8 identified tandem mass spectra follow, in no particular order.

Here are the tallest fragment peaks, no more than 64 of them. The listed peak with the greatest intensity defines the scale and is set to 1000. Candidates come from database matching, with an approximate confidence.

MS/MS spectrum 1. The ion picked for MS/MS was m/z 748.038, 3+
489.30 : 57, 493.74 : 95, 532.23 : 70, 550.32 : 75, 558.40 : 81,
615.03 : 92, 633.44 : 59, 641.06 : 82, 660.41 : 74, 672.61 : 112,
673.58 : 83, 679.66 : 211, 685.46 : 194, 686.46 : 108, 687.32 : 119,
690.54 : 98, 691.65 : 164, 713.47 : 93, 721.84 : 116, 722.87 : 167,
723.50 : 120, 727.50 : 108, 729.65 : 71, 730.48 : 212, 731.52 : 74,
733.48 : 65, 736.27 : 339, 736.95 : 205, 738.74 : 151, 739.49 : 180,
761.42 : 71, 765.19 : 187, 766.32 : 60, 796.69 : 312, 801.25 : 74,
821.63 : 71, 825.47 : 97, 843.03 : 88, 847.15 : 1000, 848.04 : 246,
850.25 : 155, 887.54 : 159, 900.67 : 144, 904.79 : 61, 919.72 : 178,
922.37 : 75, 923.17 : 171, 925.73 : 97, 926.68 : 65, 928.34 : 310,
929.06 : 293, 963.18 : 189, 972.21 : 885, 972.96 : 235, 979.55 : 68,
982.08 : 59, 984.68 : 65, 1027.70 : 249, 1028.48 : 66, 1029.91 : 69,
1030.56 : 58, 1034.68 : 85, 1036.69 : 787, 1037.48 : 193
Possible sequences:
#1 GLESYTFTDELGKDQGLNVR (confidence 99%)
Mods: none
Monoisotopic mass: 2241.0913 Da
Observed mass: 2241.092 Da
Labelled peaks:
847.15 y15++
972.21 y17++
1036.69 y18++
796.69 y14++
928.34 y16++ or b17++
722.87 y13++
672.61 y12++
615.03 y11++
843.03 b15++
1034.68 b19++
558.40 y5
532.23 b5-H2O

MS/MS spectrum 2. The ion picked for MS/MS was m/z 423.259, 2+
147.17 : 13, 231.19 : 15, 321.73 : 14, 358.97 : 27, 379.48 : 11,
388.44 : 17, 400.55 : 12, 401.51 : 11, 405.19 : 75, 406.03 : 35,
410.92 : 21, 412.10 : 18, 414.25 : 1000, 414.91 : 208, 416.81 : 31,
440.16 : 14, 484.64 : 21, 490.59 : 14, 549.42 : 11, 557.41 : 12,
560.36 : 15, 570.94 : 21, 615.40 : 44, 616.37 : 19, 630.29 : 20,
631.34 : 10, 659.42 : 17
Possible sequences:
#1 ETNILKK (confidence 95%)
Mods: none
Monoisotopic mass: 844.5018 Da
Observed mass: 844.503 Da
Labelled peaks:
414.25 prec-H2O++
615.40 y5
358.97 y6++
616.37 y5 13C

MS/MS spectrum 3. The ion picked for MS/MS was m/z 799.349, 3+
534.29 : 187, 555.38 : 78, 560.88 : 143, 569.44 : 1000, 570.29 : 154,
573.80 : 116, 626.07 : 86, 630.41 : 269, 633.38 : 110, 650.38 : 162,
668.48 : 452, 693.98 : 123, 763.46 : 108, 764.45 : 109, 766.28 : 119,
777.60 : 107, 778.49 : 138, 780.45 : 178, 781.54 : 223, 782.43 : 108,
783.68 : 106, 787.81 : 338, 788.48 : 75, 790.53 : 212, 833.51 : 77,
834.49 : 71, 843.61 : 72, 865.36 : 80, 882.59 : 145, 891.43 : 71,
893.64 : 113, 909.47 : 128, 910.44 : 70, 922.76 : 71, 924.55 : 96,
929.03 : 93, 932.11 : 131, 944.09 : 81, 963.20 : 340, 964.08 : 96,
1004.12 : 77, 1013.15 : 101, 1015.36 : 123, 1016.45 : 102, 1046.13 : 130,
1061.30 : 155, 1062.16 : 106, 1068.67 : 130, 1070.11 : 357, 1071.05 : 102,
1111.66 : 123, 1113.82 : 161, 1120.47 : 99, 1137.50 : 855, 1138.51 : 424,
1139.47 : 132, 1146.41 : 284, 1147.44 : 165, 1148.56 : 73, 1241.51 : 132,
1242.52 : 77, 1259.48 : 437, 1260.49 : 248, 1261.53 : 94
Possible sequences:
#1 QFSDAYTSDMIPMEFVNNMR (confidence 90%)
Mods: none
Monoisotopic mass: 2395.0283 Da
Observed mass: 2395.025 Da
Labelled peaks:
569.44 y9++
1137.50 y9
1259.48 b11
1138.51 y9 13C
1146.41 b10
630.41 b11++
1260.49 b11 13C
534.29 y4
780.45 y6
1147.44 b10 13C
882.59 b15++
1241.51 b11-H2O
932.11 b16++
1046.13 b18++
909.47 y7
1015.36 b9
1111.66 b19++
573.80 b10++
633.38 y5
1120.47 y9-NH3
924.55 y15++
626.07 y10++
891.43 y7-H2O
910.44 y7 13C

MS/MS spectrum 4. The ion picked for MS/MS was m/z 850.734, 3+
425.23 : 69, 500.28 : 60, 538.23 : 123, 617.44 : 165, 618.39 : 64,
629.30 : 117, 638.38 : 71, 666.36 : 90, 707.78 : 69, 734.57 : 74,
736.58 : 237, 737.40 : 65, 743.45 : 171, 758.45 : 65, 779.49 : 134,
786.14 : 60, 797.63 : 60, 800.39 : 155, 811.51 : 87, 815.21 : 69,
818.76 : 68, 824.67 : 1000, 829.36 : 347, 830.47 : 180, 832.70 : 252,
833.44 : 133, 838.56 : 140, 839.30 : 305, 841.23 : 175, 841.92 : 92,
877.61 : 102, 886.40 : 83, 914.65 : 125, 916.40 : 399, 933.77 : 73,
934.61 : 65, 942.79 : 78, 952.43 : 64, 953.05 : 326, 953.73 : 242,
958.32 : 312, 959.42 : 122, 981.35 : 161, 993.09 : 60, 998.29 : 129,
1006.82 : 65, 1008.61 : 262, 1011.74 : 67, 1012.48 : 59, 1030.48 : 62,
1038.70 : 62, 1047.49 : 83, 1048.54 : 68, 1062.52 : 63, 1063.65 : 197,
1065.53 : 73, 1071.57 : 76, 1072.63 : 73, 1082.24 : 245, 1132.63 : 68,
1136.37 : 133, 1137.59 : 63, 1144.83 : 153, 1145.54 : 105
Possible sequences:
#1 TNIQSSTHDSVEDANTALQLYDK (confidence 99%)
Mods: none
Monoisotopic mass: 2549.1882 Da
Observed mass: 2549.180 Da
Labelled peaks:
1063.65 b20++
743.45 b14++
617.44 y11-H2O++
800.39 b15++
779.49 y6
833.44 y7-NH3
538.23 y4
877.61 b17-H2O++
666.36 y5
1047.49 y19++ or y9-H2O
886.40 b17++
1071.57 b10
1065.53 y9
425.23 y3
707.78 b13++

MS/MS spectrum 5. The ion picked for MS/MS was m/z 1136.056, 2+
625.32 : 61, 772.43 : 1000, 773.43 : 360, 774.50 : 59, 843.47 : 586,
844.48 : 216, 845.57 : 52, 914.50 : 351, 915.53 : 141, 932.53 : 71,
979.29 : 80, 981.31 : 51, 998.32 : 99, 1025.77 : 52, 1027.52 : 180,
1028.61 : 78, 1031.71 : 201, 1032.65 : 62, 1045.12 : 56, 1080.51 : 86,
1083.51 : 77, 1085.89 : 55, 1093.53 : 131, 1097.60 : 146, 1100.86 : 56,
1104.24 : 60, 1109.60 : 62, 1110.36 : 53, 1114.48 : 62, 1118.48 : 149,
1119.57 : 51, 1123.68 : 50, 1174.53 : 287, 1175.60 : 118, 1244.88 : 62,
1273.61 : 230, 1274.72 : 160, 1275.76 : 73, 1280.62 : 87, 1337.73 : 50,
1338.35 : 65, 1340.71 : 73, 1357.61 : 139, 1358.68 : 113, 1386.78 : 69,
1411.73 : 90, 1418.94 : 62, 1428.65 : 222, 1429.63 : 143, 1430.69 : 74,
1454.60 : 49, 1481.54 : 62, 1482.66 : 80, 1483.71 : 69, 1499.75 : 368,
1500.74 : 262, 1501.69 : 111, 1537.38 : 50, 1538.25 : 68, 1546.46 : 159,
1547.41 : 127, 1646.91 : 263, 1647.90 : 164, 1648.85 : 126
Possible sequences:
#1 NAEYM[+15.9949]PYIVFLAAPSADVQR (confidence 90%)
Mods: oxidation on M5
Monoisotopic mass: 2270.1042 Da
Observed mass: 2270.097 Da
Labelled peaks:
772.43 y7
843.47 y8
1499.75 b13
773.43 y7 13C
914.50 y9
1174.53 y11
1646.91 y15
1500.74 b13 13C
1273.61 y12
1428.65 b12
844.48 y8 13C
1027.52 y10
1647.90 y15 13C
1274.72 y12 13C
1097.60 b9
1429.63 b12 13C
915.53 y9 13C
1357.61 b11
1175.60 y11 13C
1358.68 b11 13C
998.32 b8
1411.73 b12-NH3
1080.51 b9-NH3
1482.66 b13-NH3
1028.61 y10 13C
1340.71 b11-NH3
1483.71 b13-NH3 13C
1386.78 y13
625.32 b5
981.31 b8-NH3

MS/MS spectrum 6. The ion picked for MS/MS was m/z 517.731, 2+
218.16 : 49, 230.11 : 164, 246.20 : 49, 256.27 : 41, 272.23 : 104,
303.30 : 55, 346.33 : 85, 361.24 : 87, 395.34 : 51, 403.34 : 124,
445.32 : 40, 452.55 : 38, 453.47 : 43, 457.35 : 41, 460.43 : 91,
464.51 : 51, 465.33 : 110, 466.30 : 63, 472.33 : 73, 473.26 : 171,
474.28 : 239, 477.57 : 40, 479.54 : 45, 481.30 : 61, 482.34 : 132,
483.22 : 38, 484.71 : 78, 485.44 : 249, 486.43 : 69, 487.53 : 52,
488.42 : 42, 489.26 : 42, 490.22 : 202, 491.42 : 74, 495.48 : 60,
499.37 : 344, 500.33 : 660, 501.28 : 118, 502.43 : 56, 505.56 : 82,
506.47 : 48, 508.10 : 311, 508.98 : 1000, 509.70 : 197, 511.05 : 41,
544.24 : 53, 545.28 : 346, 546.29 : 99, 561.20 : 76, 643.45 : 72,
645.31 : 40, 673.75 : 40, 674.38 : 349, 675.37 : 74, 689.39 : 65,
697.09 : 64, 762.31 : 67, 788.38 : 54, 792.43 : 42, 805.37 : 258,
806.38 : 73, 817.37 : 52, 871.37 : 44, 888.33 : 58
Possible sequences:
#1 DNMEAQQAK (confidence 99%)
Mods: none
Monoisotopic mass: 1033.4499 Da
Observed mass: 1033.447 Da
Labelled peaks:
508.98 prec-H2O++
674.38 y6
545.28 y5
805.37 y7
474.28 y4
490.22 b4
509.70 prec-NH3++
473.26 b4-NH3
230.11 b2
403.34 y7++
546.29 y5 13C
460.43 y8++
361.24 b3
346.33 y3
561.20 b5
675.37 y6 13C
806.38 y7 13C
689.39 b6
888.33 b8
788.38 y7-NH3
544.24 b5-NH3
817.37 b7
218.16 y2
871.37 b8-NH3
457.35 y4-NH3

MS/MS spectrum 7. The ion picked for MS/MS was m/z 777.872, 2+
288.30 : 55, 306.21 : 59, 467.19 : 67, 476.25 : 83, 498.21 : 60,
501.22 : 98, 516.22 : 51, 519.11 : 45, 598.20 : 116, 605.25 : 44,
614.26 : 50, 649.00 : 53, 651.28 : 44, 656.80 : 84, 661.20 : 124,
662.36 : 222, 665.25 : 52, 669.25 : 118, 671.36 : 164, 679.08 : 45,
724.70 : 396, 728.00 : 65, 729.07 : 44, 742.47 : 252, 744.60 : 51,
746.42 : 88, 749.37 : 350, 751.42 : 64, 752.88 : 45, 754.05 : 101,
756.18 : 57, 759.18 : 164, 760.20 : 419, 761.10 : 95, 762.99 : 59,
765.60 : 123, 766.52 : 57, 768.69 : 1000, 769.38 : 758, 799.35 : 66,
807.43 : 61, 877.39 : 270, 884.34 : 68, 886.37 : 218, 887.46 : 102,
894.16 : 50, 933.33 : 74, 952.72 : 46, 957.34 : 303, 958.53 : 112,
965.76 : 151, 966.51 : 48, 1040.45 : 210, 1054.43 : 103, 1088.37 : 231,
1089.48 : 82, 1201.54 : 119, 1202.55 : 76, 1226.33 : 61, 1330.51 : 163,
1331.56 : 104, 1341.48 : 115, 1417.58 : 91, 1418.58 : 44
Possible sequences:
#1 HSELMASQGIYYR (confidence 99%)
Mods: none
Monoisotopic mass: 1553.7297 Da
Observed mass: 1553.729 Da
Labelled peaks:
768.69 prec-H2O++
957.34 y8
1088.37 y9
886.37 y7
671.36 y5
1330.51 y11
1201.54 y10
669.25 b6
598.20 b5
958.53 y8 13C
1331.56 y11 13C
1054.43 b10
887.46 y7 13C
501.22 y3
1417.58 y12
656.80 y11-H2O++
1089.48 y9 13C
1202.55 y10 13C
884.34 b8
467.19 b4
799.35 y6
756.18 b7
614.26 y4
651.28 b6-H2O
1418.58 y12 13C

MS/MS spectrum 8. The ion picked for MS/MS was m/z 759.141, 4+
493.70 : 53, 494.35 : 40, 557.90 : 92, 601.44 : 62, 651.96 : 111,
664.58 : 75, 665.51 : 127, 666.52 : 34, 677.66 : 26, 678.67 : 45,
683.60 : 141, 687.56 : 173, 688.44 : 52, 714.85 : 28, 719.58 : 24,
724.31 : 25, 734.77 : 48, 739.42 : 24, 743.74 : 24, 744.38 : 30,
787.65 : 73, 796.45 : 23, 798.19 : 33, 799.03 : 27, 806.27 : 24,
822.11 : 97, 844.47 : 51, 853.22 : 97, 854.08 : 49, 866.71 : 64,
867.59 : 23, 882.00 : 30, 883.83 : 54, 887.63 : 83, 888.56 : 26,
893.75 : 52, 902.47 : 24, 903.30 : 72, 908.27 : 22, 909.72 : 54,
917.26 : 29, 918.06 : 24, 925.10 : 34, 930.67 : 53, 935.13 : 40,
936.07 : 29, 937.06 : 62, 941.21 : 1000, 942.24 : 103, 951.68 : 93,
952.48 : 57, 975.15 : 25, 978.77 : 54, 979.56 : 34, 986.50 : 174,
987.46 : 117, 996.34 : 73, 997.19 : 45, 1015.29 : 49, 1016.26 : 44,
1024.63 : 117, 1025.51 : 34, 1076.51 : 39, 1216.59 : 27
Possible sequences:
#1 LLEPIVSMSDMLMSLATSKPTVNEADLK (confidence 99%)
Mods: none
Monoisotopic mass: 3032.5484 Da
From protein: vesicle-fusing ATPase (CGI_10010435, K1QKK5)
Position in protein: 683-710
Observed mass: 3032.535 Da
Labelled peaks:
986.50 y9
687.56 y13++
665.51 b6
987.46 y9 13C
1024.63 b19++
651.96 y12++
853.22 y16++
822.11 b15-H2O++
951.68 b18-H2O++
557.90 y10++
787.65 y15++
909.72 y17++
666.52 b6 13C
1216.59 b11
975.15 y18++

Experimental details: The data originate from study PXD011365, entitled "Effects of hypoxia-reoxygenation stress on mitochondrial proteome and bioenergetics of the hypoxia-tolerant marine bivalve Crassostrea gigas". Sample: Magallana gigas. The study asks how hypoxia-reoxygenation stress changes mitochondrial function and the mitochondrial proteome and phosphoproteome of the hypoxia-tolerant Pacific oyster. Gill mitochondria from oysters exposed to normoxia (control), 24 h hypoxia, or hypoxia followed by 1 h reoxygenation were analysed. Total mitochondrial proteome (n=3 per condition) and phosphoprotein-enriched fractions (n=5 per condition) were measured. The sample was digested using trypsin. Fragments were measured at unit resolution, so match them within 0.5 m/z.